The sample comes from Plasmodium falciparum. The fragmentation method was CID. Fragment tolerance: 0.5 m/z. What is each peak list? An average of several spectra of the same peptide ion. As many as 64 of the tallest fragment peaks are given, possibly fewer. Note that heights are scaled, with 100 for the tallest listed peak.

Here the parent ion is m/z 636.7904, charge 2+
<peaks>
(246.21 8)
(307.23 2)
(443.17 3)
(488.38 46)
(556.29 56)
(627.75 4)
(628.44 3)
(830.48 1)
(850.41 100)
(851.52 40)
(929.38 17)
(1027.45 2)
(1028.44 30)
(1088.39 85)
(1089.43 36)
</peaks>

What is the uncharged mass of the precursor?
Multiplying (m/z − 1.00728) by 2 gives a neutral mass of 1271.566 Da.

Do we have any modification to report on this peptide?
Yes (phosphorylation on S3).

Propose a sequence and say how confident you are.
  ALS[Phospho]AYMFYVK (confidence 0.99)

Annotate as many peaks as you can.
246.21 [y2], 488.38 [b5-H3PO4], 556.29 [y4], 627.75 [prec-H2O^2], 850.41 [y6], 851.52 [y6 13C], 929.38 [b8-H3PO4], 1027.45 [b8], 1028.44 [b9-H3PO4], 1088.39 [y8], 1089.43 [y8 13C]

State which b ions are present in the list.
b8.